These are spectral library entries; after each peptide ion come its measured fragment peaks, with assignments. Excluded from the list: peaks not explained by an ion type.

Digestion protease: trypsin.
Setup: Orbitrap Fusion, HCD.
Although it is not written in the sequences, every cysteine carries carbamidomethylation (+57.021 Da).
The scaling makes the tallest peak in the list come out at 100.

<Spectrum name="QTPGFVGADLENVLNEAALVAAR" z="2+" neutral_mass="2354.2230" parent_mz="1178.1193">
<mz_values>175.1182 246.1556 302.1494 317.1923 401.2174 416.2607 514.2299 529.2768 529.3440 600.3836 612.3168 630.3208 671.4216 914.5038 1027.5857 1063.5640 1169.1193 1240.6989 1369.7335 1482.8258 1597.8541 1598.8502 1725.9104</mz_values>
<intensity_values>41 29 81 93 54 38 48 30 28 32 29 23 42 55 100 88 28 55 61 50 29 41 98</intensity_values>
<label>"y(1)" "y(2)" "internal PGF" "y(3)" "internal PGFV" "y(4)" "b(5)-NH3" "internal PGFVGA" "y(5)" "y(6)" "b(6)-H2O" "b(6)" "y(7)" "y(9)" "y(10)" "y(21) 2+" "prec-H2O 2+" "y(12)" "y(13)" "y(14)" "y(15)" "y(15) iso1" "y(17)"</label>
</Spectrum>
ID confidence: near certain

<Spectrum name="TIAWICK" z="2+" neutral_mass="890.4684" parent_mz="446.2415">
<mz_values>129.1022 130.0862 147.1126 159.0916 187.1439 197.1283 215.1389 258.1236 274.1212 307.1432 371.2071 420.2273 606.3054 677.3431</mz_values>
<intensity_values>13 7 13 4 100 6 15 15 5 34 5 16 7 25</intensity_values>
<label>"y(1)-H2O" "y(1)-NH3" "y(1)" "W immonium" "a(2)" "b(2)-H2O" "b(2)" "internal AW" "internal IC" "y(2)" "internal IAW" "y(3)" "y(4)" "y(5)"</label>
</Spectrum>
ID confidence: near certain

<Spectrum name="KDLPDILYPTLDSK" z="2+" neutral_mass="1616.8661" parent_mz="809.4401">
<mz_values>136.0754 147.1125 226.1185 234.1444 244.1290 326.1706 357.2130 660.3547 823.4198 936.4949 1261.6615</mz_values>
<intensity_values>100 50 20 45 29 25 37 56 24 19 37</intensity_values>
<label>"Y immonium" "y(1)" "b(2)-H2O" "y(2)" "b(2)" "internal DLP" "b(3)" "y(6)" "y(7)" "y(8)" "y(11)"</label>
</Spectrum>
ID confidence: near certain

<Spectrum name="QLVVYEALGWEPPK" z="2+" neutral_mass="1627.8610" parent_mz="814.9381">
<mz_values>136.0753 147.1124 214.1543 224.1388 242.1492 244.1650 323.2070 324.1911 341.2177 423.2597 713.3593 897.4772 1026.5214 1189.5878 1288.6530 1387.7185</mz_values>
<intensity_values>42 11 25 13 27 18 13 14 100 9 10 8 10 19 13 10</intensity_values>
<label>"Y immonium" "y(1)" "a(2)" "b(2)-H2O" "b(2)" "y(2)" "b(3)-H2O" "b(3)-NH3" "b(3)" "b(4)-NH3" "y(6)" "y(8)" "y(9)" "y(10)" "b(11)" "y(12)"</label>
</Spectrum>
ID confidence: near certain